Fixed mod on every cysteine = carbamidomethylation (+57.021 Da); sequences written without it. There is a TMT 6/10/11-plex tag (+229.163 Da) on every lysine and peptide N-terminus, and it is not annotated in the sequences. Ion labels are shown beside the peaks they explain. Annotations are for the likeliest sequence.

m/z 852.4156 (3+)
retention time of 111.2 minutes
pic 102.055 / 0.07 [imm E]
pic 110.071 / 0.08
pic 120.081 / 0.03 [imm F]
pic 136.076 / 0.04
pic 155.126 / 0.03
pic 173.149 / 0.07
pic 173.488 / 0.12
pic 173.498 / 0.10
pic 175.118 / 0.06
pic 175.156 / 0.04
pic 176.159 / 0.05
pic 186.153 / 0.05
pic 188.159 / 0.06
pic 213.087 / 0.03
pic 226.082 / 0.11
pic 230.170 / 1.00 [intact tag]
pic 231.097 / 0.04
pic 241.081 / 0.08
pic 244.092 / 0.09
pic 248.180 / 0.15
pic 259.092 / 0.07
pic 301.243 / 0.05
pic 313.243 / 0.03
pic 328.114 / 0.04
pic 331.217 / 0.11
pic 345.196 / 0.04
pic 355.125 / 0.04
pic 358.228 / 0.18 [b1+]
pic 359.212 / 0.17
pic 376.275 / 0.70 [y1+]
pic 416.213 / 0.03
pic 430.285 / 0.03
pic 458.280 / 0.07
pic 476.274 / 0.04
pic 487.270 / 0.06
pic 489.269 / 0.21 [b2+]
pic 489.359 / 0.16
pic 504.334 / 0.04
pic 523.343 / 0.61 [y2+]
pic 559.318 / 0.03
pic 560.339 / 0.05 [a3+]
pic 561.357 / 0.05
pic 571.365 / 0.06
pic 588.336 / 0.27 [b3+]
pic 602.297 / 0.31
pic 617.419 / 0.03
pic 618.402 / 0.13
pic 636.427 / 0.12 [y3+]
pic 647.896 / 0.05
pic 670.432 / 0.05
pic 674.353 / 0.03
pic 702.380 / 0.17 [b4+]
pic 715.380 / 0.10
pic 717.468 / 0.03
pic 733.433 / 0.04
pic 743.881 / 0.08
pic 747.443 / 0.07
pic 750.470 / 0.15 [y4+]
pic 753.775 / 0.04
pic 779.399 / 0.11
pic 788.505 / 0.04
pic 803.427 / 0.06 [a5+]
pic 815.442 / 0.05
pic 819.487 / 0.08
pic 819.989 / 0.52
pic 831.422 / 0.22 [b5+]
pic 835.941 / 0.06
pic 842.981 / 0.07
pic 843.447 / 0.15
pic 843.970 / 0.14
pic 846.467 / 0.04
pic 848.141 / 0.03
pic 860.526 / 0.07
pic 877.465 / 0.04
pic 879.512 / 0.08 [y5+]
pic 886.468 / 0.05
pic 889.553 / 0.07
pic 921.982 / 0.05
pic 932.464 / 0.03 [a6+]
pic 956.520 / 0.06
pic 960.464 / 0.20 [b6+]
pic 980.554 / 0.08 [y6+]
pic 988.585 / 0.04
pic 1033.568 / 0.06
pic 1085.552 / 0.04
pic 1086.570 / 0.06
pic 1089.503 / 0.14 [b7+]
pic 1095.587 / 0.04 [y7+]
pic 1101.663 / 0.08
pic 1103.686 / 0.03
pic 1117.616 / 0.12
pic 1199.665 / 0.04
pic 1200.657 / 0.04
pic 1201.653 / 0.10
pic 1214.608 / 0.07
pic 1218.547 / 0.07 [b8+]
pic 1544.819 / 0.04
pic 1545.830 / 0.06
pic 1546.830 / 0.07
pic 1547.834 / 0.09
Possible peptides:
- QMVNEEEENQDTENIFK | 0.99
Elemental formula: C102[13C]8H173N25[15N]2O40S
Error: -0.5 ppm
Backbone bonds with an ion: 15 of 16
Measured neutral mass: 2554.225 Da

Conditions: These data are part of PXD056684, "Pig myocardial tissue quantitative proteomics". The specimen is from Sus scrofa domesticus. The sample: strain: Large White; material: myocardial tissue. Digestion of the proteins employed trypsin. Precursors were fragmented using HCD; instrument: Orbitrap Fusion.